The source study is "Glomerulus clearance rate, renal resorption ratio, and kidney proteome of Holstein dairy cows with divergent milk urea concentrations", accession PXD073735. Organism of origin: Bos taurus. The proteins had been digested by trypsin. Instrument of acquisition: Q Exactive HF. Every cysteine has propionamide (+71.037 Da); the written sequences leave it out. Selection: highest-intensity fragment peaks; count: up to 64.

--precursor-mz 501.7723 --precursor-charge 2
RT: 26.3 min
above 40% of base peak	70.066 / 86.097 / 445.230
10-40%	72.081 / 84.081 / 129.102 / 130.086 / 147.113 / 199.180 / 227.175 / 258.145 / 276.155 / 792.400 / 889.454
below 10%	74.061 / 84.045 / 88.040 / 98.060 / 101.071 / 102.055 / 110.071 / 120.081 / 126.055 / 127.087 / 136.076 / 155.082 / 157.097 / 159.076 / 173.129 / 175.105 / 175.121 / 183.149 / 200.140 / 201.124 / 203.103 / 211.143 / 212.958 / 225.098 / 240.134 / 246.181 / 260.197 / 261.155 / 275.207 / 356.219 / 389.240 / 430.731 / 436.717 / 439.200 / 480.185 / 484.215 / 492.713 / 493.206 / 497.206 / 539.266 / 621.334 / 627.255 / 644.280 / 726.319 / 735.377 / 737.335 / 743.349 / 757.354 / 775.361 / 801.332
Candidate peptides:
- IPGNNNFVK (confidence 99%)
Modifications: none | Formula: C45H71N13O13 | Calculated monoisotopic mass: 1001.5294 Da | Precursor error: +0.6 ppm | Bonds covered: 6 of 8 | Order not fixed by the main ion series: N5-F7
Ions assigned: 147.113 = y1 | 246.181 = y2 | 621.334 = y5 | 735.377 = y6 | 792.400 = y7 | 889.454 = y8 | 445.230 = y8^2 | 211.143 = b2 | 129.102 = y1-18 | 130.086 = y1-17 | 436.717 = y8-17^2 | 183.149 = a2 | 127.087 = PG-28 internal | 155.082 = PG internal | 497.206 = PGNNN internal | 644.280 = PGNNNF internal | 70.066 = imm(P) | 72.081 = imm(V) | 84.081 = imm(K-17) | 86.097 = imm(L/I) | 120.081 = imm(F)